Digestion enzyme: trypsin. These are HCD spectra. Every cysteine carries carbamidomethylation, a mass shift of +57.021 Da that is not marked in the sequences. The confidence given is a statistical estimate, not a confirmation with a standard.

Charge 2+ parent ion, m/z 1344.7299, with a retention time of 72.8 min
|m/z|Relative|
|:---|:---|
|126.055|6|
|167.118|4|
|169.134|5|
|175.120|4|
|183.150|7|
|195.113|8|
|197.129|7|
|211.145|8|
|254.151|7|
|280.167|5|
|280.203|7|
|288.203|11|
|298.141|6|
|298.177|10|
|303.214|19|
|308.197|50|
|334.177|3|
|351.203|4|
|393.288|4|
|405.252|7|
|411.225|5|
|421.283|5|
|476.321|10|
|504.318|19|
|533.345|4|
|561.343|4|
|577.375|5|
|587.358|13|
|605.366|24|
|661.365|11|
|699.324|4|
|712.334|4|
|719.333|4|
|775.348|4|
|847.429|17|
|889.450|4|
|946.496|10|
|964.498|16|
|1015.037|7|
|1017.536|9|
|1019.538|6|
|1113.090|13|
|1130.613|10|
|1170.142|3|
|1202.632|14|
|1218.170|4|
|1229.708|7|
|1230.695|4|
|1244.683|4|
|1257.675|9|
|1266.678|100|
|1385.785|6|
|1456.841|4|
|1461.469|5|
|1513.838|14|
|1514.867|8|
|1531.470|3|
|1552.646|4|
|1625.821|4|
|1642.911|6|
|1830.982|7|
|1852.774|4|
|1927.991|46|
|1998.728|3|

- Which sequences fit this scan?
  (carb)-LPPLPVTPGMEGAGVVIAVGEGVSDRK
Est. probability: 0.99
Competing matches: none in contention

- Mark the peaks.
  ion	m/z
y2	303.214
y6	661.365
y8	847.429
y9	946.496
y10	1017.536
y11	1130.613
y12	1229.708
y14	1385.785
y16	1513.838
y20	1927.991
y20++	964.498
y21++	1015.037
y23++	1113.090
y25++	1218.170
y26++	1266.678
b2	254.151
b3	351.203
b5	561.343
y26-H2O++	1257.675
a5	533.345
int. PP-CO	167.118
int. PV-CO	169.134
int. PL-CO	183.150
int. PP	195.113
int. PV	197.129
int. PL	211.145
int. PVT-H2O	280.167
int. PVT	298.177
int. PPL	308.197
int. PPLP	405.252
int. PPLPV	504.318
int. PPLPVT	605.366

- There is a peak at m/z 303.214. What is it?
  The peak at m/z 303.214 is y2: the last 2 residues (RK), charge 1+.

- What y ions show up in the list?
  y2, y6, y8, y9, y10, y11, y12, y14, y16, y20, y21, y23, y25 and y26.

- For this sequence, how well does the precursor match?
  That is an error of +5.1 ppm, since the calculated m/z is 1344.7231.